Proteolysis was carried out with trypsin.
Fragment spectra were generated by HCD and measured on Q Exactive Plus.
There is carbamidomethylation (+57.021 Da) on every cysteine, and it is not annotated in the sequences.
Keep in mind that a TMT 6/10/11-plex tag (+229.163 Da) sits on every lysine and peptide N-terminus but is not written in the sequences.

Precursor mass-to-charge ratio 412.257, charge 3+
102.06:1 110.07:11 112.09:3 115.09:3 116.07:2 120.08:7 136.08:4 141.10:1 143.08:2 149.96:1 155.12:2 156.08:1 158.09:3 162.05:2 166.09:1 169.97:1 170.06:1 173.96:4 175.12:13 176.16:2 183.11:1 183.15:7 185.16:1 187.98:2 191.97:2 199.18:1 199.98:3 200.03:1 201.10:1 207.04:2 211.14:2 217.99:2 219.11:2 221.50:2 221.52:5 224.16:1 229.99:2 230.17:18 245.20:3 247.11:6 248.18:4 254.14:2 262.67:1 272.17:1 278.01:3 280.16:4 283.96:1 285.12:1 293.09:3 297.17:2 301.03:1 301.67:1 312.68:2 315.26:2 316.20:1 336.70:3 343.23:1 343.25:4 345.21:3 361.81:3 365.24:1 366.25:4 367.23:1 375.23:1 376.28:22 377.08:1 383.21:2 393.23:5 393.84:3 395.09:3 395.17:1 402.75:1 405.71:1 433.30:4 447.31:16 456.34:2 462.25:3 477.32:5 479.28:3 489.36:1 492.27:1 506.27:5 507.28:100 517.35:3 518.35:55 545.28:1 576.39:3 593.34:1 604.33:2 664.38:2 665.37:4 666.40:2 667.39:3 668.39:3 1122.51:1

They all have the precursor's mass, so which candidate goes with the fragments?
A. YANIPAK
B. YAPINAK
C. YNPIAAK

Choose C, YNPIAAK. Matched b and y ions by option: 4 for A, 4 for B and 7 for C.

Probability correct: 95%
What each peak is: int. AA-CO (115.09) | Imm-Y (136.08) | int. AA (143.08) | int. PI-CO (183.15) | int. PI (211.14) | y2^2 (224.16) | intact tag (230.17) | a1 (365.24) | y1 (376.28) | b1 (393.23) | y2 (447.31) | a2 (479.28) | b2 (507.28) | y3 (518.35) | b3 (604.33)